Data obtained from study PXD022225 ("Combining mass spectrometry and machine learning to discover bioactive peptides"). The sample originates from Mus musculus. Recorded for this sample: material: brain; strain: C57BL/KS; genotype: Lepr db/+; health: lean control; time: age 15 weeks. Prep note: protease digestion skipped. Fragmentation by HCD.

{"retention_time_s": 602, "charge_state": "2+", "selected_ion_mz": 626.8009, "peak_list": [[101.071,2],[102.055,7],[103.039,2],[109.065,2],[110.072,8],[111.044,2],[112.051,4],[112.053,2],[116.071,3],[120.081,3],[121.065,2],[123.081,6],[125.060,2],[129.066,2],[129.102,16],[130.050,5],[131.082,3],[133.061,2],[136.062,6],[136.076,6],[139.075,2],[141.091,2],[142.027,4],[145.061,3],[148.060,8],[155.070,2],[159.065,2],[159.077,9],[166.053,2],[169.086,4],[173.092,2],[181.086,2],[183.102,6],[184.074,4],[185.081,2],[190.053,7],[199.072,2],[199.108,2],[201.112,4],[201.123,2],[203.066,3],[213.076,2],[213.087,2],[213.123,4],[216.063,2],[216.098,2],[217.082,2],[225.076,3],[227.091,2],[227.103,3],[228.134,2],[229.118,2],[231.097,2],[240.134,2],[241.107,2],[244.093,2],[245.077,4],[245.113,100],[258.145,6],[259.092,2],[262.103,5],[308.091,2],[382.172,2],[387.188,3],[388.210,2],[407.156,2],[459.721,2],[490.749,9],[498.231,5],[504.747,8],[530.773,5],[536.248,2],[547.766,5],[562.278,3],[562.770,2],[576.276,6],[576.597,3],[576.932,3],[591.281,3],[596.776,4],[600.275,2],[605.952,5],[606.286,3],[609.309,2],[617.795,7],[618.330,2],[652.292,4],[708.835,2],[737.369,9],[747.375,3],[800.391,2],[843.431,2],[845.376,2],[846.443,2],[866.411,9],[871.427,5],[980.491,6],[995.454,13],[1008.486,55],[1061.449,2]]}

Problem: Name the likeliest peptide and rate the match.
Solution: TGVEEGARAHPE
P(correct): 99%

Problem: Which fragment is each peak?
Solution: 101.07 int. GA-28, 102.06 imm(E), 110.07 imm(H), 129.07 int. GA, 130.05 y1-18, 131.08 a2, 148.06 y1, 159.08 b2, 201.12 int. VE-28, 227.10 y2-18, 229.12 int. VE, 231.10 int. EE-28, 240.13 b3-18, 245.11 y2, 258.15 b3, 259.09 int. EE, 382.17 y3, 387.19 b4, 498.23 y9^2+, 504.75 b10^2+, 547.77 y10^2+, 576.28 y11^2+, 609.31 y5, 617.80 precursor-18^2+, 737.37 y7, 800.39 b8, 843.43 a9, 866.41 y8, 871.43 b9, 980.49 a10, 995.45 y9, 1008.49 b10

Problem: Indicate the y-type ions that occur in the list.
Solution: y1, y2, y3, y5, y7, y8, y9, y10 and y11.

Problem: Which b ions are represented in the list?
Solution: b2, b3, b4, b8, b9 and b10.